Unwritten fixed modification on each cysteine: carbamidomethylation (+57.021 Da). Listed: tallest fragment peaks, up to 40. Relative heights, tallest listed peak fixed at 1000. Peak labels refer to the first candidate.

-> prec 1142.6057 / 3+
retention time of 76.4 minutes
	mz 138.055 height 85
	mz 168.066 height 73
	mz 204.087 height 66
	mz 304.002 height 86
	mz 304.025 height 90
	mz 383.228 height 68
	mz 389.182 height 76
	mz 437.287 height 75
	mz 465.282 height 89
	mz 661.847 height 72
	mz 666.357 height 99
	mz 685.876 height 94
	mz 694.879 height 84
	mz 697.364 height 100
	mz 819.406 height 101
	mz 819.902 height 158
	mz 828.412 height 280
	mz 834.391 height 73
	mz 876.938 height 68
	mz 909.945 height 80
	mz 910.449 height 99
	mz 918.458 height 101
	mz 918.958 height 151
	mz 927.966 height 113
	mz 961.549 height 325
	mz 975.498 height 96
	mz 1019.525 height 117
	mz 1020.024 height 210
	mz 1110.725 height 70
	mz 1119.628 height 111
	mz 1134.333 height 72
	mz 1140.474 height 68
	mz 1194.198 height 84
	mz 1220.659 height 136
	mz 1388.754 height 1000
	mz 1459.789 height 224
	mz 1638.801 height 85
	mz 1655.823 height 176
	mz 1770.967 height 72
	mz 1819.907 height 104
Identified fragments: y6 at 666.357 | y9 at 961.549 | y11 at 1119.628 | y12 at 1220.659 | y14 at 1388.754 | y14++ at 694.879 | y15 at 1459.789 | y18 at 1770.967 | b11++ at 661.847 | b12++ at 697.364 | b14 at 1655.823 | b14++ at 828.412 | b15++ at 876.938 | b18++ at 1019.525 | y14-H2O++ at 685.876 | b14-NH3 at 1638.801 | b14-H2O++ at 819.406 | b14-NH3++ at 819.902 | b16-H2O++ at 918.458 | b16-NH3++ at 918.958 | b17-NH3++ at 975.498 | int(PTLA) at 383.228 | b18++ M+1 at 1020.024
Peptide candidates:
* QRPIHLSFDIDAFDPTLAPATGTPVVGGLTYR (very likely, 90%)
Chemical formula: C156H241N41O46 | Precursor mass error: +5.1 ppm | Intensity explained: 74% | Cleavages seen: 10 of 31 | From protein: Arginase-2, mitochondrial (ARG2, P78540) | Location: 243-274 | Precursor neutral mass: 3424.795 Da | Residues the ladder does not order: Q1-D11, F13-D14, T16-L17, P19-A20, G22-T23, P24-V26, G27-R32

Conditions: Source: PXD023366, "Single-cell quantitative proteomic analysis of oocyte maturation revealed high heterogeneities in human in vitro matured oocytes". The origin of the sample is Homo sapiens. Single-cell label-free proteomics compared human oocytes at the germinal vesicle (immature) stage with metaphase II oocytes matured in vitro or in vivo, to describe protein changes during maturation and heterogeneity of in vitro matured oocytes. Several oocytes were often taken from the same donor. Single oocytes lysed in RapiGest, reduced with DTT, alkylated with iodoacetamide, digested with trypsin, desalted on StageTips; label-free LC-MS/MS on a Q Exactive HF. Conditions of this sample: material: oocyte (single cell); time: germinal vesicle stage; treatment: none (immature). Proteins were subjected to digestion with trypsin. Spectra were recorded on Q Exactive HF using HCD fragmentation.